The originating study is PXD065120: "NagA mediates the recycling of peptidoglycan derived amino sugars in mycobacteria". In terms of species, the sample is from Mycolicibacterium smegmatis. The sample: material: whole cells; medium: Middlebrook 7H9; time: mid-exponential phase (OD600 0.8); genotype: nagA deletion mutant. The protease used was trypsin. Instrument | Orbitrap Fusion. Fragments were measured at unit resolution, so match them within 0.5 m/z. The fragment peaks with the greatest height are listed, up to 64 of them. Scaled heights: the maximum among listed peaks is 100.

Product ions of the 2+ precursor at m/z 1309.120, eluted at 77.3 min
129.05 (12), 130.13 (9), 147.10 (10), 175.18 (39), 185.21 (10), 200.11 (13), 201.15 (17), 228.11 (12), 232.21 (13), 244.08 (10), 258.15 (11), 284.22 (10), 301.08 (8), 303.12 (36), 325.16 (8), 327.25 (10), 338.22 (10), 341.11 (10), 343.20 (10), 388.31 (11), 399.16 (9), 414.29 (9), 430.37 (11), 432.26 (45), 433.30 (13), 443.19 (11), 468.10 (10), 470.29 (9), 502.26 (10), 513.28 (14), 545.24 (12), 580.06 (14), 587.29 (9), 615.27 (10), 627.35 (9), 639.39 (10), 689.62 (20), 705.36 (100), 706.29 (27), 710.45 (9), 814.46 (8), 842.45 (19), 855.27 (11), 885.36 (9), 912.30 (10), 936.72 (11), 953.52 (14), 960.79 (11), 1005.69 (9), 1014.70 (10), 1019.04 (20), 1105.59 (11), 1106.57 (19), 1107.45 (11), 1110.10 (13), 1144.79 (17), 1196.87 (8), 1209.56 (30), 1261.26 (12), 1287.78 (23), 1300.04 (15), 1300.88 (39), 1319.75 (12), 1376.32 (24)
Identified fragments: 175.18 = y1, 303.12 = y2, 432.26 = y3, 705.36 = y6, 1106.57 = y11, 1319.75 = y14, 1144.79 = y22 2+, 1209.56 = y23 2+, 201.15 = b2, 842.45 = b7, 414.29 = y3-H2O, 710.45 = b6-NH3, 814.46 = a7, 1300.04 = parent-H2O 2+, 433.30 = y3 13C, 706.29 = y6 13C, 1107.45 = y11 13C
First choice: AEEQIRDLITEAAASGAADGTDEQR (confidence 0.90)
Chemical formula: C105H173N33O45 | Share of listed intensity explained: 43% | Bond coverage: 9 of 24 | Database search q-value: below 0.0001 | Taxon: Mycolicibacterium smegmatis